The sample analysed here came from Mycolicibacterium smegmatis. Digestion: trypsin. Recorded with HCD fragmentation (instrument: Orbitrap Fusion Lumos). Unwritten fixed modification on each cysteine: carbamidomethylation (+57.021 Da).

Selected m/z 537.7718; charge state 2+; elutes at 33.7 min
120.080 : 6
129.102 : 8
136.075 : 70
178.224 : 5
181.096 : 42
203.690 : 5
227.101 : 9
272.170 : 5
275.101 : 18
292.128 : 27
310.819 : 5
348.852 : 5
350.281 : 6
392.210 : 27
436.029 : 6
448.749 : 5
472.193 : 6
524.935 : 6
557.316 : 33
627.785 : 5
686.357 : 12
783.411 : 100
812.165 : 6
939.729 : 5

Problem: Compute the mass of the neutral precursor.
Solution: The m/z less the proton mass (1.00728), all multiplied by 2, is 1073.529 Da.

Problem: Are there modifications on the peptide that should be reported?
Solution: No modification to report.

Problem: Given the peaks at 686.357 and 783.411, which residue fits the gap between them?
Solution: The residue matching the gap of 97.054 is proline (P), residue mass 97.053.

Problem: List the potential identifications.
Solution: YQPEWVPR
Match confidence: confident, 99%

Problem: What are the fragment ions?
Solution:
136.08 → imm(Y)
227.10 → internal-PE
272.17 → y2
275.10 → b2-NH3
292.13 → b2
392.21 → y6++
557.32 → y4
686.36 → y5
783.41 → y6

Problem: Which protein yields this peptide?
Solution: Lysylphosphatidylglycerol biosynthesis bifunctional protein LysX (lysX, A0QYV1), residues 536 to 543.

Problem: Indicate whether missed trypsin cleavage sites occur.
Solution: There are none.

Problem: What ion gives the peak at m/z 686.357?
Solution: The ion y5 gives the peak at m/z 686.357; it corresponds to the last 5 residues (EWVPR), charge 1+.